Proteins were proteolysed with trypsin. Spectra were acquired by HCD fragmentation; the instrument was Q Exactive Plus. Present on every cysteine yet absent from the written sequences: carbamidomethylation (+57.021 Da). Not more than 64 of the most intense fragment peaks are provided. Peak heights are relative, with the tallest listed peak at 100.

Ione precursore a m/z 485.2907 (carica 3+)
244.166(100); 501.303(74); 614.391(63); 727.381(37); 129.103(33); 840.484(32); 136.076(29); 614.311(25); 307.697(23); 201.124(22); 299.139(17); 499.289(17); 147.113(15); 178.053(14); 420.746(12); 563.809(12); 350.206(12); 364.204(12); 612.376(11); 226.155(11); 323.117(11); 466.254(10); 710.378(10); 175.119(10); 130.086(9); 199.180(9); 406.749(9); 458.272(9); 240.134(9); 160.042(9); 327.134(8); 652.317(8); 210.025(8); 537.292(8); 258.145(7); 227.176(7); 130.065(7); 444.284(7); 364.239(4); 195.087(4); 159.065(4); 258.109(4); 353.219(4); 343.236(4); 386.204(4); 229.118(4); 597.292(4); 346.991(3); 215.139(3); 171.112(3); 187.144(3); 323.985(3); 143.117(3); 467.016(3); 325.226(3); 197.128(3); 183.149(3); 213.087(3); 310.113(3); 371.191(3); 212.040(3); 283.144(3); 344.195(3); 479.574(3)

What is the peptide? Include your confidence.
1. DIKQELIIGSIPK 99%

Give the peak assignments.
147.113: y1
244.166: y2
444.284: y4
501.303: y5
614.391: y6
307.697: y6++
364.239: y7++
229.118: b2
614.311: b5
364.204: b6++
840.484: b7
420.746: b7++
129.103: y1-H2O
130.086: y1-NH3
226.155: y2-H2O
597.292: b5-NH3
710.378: b6-NH3
201.124: a2
143.117: internal IG-CO
171.112: internal IG
199.180: internal LI-CO
227.176: internal LI
240.134: internal IGS-H2O
258.109: internal QE
258.145: internal IGS
371.191: internal QEL
386.204: internal KQE
499.289: internal IKQE